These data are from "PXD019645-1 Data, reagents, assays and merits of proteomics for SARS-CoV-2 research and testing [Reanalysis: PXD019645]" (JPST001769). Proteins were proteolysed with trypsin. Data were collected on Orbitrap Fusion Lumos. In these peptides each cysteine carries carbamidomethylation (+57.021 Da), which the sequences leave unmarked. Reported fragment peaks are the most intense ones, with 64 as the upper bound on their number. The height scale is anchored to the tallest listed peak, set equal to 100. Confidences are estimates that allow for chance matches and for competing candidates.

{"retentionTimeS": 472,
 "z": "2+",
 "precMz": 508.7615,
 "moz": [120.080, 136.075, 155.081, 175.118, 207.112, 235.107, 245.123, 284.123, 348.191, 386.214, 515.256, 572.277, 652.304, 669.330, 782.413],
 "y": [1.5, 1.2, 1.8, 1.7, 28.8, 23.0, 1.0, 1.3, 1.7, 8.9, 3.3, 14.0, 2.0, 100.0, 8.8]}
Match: SFLPGEGPGR
Probability: 99%
Formula: C45H69N13O14; Precursor error: -0.2 ppm; Intensity explained: 99%; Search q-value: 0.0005; Observed mass: 1015.508 Da; Residues whose order the peaks leave open: S1-F2, G7-G9
Identified fragments:
- 175.118: y1 +R
- 386.214: y4 +GPG
- 515.256: y5 +E
- 572.277: y6 +G
- 669.330: y7 +P
- 782.413: y8 +L
- 235.107: b2 +SF
- 348.191: b3 +L
- 652.304: y7-17
- 207.112: a2
- 155.081: PG internal
- 284.123: PGE internal
- 120.080: imm. F